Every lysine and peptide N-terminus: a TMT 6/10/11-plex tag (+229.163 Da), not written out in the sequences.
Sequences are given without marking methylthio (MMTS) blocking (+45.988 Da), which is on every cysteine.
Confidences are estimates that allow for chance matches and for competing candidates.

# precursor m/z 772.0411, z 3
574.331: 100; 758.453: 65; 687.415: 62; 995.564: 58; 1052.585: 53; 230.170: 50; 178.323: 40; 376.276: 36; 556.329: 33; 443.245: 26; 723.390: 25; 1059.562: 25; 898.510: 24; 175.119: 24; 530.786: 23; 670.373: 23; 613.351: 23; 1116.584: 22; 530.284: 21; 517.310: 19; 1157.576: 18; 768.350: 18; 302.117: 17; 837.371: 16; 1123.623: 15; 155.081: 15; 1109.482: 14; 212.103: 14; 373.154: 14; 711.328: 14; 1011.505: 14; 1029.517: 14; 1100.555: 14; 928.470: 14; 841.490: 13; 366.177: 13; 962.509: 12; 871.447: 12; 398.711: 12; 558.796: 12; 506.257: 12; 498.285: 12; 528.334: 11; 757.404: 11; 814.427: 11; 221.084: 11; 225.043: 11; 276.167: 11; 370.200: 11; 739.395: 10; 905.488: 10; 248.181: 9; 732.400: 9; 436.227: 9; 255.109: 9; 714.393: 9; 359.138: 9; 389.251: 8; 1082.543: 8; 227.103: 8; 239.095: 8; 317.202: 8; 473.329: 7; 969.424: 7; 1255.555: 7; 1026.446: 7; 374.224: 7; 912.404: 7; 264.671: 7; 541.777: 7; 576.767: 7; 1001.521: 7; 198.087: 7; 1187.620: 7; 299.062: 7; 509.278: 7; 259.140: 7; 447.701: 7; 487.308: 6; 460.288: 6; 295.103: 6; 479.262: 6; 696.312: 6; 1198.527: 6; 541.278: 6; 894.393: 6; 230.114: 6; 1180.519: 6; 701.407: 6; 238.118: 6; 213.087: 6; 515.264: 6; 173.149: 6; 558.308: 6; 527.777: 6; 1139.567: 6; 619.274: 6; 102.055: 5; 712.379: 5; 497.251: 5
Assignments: 574.331 [y6], 758.453 [y8], 687.415 [y7], 995.564 [y11-CH4SO], 1052.585 [y12-CH4SO], 230.170 [intact tag], 556.329 [b4-H3PO4], 443.245 [b3-H3PO4], 1059.562 [y11], 898.510 [y10-CH4SO], 175.119 [y1], 530.786 [y11 2+ iso1], 670.373 [b6-H3PO4], 613.351 [b5-H3PO4], 1116.584 [y12], 530.284 [y11 2+], 517.310 [y5], 1157.576 [b13-H3PO4], 768.350 [b6], 302.117 [internal-PGM(ox)], 837.371 [b7-H2O], 1123.623 [y13-CH4SO], 155.081 [internal-GP], 1109.482 [b11-H2O], 212.103 [internal-GPG], 373.154 [internal-PGM(ox)A], 711.328 [b5], 1029.517 [b11-H3PO4], 1100.555 [b12-H3PO4], 928.470 [b10-H3PO4], 841.490 [y9-CH4SO], 962.509 [y10], 871.447 [b9-H3PO4], 558.796 [y12 2+], 498.285 [y11-CH4SO 2+], 757.404 [b7-H3PO4], 814.427 [b8-H3PO4], 276.167 [y2], 905.488 [y9], 359.138 [internal-GPGM(ox)], 389.251 [y3], 317.202 [b1], 969.424 [b9], 1255.555 [b13], 1026.446 [b10], 374.224 [b2], 912.404 [b8], 1187.620 [y13], 259.140 [y2-NH3], 460.288 [y4], 1198.527 [b12], 894.393 [b8-H2O], 230.114 [internal-GTA], 1180.519 [b12-H2O]
Top candidate: SGS(ph)LGGSGGGTAGPGM(ox)ALGGALTR
Match probability: 99%
Modified residues: phosphorylation on S3 and oxidation on M16; Theoretical neutral mass: 2313.0987 Da; Backbone bonds with an ion: 20 of 23; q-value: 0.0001; Protein's organism: Mus musculus; Precursor neutral mass: 2313.101 Da; Order not shown by the fragments: S3-G5, S7-G8

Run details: The sample analysed here came from Mus musculus. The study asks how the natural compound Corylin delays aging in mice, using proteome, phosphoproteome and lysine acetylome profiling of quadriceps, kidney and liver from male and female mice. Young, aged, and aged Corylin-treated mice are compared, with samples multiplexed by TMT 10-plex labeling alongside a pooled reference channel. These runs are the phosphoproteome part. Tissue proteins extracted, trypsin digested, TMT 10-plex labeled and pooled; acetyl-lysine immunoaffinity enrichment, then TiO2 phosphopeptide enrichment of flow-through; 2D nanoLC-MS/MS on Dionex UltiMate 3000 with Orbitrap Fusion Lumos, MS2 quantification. Recorded for this sample: strain: C57BL/6J; material: quadriceps muscle; extract: TiO2 phosphopeptide enrichment (acetyl-lysine flow-through); sex: male; mixed groups: young, aged, aged + Corylin, pooled reference. The sample was digested using trypsin. The mass spectrometer used for acquisition was Orbitrap Fusion Lumos.